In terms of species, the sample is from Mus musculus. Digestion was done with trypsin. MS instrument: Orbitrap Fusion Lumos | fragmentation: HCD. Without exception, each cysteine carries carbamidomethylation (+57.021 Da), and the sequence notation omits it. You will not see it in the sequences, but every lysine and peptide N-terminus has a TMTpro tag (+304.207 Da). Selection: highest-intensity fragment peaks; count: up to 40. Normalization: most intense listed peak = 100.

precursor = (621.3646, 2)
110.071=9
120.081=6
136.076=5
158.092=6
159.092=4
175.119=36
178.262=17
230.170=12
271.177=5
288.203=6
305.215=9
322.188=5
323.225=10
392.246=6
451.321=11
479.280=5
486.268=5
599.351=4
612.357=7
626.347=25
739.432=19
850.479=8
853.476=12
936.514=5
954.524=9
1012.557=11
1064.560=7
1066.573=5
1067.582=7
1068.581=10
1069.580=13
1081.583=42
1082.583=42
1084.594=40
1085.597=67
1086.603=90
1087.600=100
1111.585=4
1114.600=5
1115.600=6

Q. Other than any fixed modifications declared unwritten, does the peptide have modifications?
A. No, none to report.

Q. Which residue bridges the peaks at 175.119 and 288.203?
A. That is a gap of 113.084, so it matches leucine or isoleucine (L/I) (residue mass 113.084).

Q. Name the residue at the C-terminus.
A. Arginine, symbol R.

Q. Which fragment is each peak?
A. y1 +R (175.119), y2 +L (288.203), y7 (850.479), b1 +S (392.246), b2 +S (479.280), b3 +F (626.347), b4 +I (739.432), b5 +N (853.476), b6 +T (954.524), y1-NH3 (158.092), y2-NH3 (271.177), y4-NH3 (486.268), y5-NH3 (599.351), b6-H2O (936.514), precursor-H2O++ (612.357), immonium F (120.081), intact tag (305.215)

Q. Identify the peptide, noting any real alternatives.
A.
1. SSFINTLR [high, 99%]